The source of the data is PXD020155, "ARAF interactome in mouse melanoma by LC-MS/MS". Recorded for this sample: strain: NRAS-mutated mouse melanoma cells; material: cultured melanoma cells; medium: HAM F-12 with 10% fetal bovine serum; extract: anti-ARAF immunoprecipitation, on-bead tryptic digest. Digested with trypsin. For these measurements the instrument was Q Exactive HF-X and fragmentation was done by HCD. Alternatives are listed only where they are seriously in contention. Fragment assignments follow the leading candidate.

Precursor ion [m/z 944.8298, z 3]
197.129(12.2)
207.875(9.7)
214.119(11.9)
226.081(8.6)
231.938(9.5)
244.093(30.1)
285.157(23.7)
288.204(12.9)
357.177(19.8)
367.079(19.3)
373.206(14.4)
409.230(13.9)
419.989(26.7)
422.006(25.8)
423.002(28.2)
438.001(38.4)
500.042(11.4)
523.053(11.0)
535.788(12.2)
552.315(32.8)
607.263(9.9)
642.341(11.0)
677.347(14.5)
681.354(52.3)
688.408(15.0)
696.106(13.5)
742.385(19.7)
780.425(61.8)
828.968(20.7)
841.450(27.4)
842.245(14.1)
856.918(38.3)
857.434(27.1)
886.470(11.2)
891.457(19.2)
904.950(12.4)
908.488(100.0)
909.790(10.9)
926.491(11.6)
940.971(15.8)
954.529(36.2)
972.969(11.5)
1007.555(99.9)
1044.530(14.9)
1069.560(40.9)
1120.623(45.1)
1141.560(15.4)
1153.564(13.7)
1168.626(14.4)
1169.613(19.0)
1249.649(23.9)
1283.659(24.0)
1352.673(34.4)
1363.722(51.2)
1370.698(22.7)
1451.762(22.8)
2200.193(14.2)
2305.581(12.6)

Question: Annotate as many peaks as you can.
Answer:
| m/z | ion |
|---|---|
| 214.119 | internal VN |
| 226.081 | internal NE-H2O |
| 244.093 | internal NE |
| 288.204 | y2 |
| 357.177 | internal NEL |
| 552.315 | y4 |
| 642.341 | b12++ |
| 681.354 | y5 |
| 742.385 | b7 |
| 780.425 | y6 |
| 841.450 | b8 |
| 856.918 | b16++ |
| 891.457 | y7-NH3 |
| 904.950 | b17-NH3++ |
| 908.488 | y7 |
| 954.529 | b9 |
| 1007.555 | y8 |
| 1069.560 | b10 |
| 1120.623 | y9 |
| 1168.626 | b11 |
| 1283.659 | b12 |
| 1352.673 | b13-H2O |
| 1363.722 | y11 |
| 1370.698 | b13 |
| 1451.762 | b14-H2O |

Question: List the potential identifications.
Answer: TFSLHGVVLDVDSVNELVQVETYLR, very strong, 99%